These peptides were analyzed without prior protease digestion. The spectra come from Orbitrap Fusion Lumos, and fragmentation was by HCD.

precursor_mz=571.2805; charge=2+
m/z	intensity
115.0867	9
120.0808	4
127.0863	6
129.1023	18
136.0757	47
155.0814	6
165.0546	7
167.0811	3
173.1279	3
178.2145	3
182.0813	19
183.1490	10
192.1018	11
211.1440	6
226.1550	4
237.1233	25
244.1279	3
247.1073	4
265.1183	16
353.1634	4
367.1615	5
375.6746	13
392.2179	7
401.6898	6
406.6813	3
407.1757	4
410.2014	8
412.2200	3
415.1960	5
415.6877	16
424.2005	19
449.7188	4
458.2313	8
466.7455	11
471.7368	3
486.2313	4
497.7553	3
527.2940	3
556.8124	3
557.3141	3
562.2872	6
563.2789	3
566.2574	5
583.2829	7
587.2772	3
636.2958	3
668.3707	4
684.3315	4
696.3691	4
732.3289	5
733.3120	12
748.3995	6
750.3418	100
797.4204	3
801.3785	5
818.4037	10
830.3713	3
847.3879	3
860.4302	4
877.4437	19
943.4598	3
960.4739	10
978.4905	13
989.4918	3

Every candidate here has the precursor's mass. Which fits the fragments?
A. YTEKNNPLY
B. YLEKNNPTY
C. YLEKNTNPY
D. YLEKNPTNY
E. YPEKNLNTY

Option A. Number of matched b and y ions: 12 for A, 3 for B, 3 for C, 3 for D and 3 for E.

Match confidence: 99%
Marked peaks:
b6 750.3418
immonium Y 136.0757
a2 237.1233
y7 877.4437
y1 182.0813
b7++ 424.2005
b2 265.1183
b7-NH3++ 415.6877
y8 978.4905
b6++ 375.6746
b6-NH3 733.3120
PL-CO internal 183.1490
b8 960.4739
y3 392.2179
y6 748.3995
PL internal 211.1440
b6-NH3++ 367.1615
b7-H2O++ 415.1960
b6-H2O 732.3289
b2-H2O 247.1073
EKNN internal 486.2313
b7 847.3879
b8-NH3 943.4598
b5 636.2958
b8-H2O++ 471.7368
b7-NH3 830.3713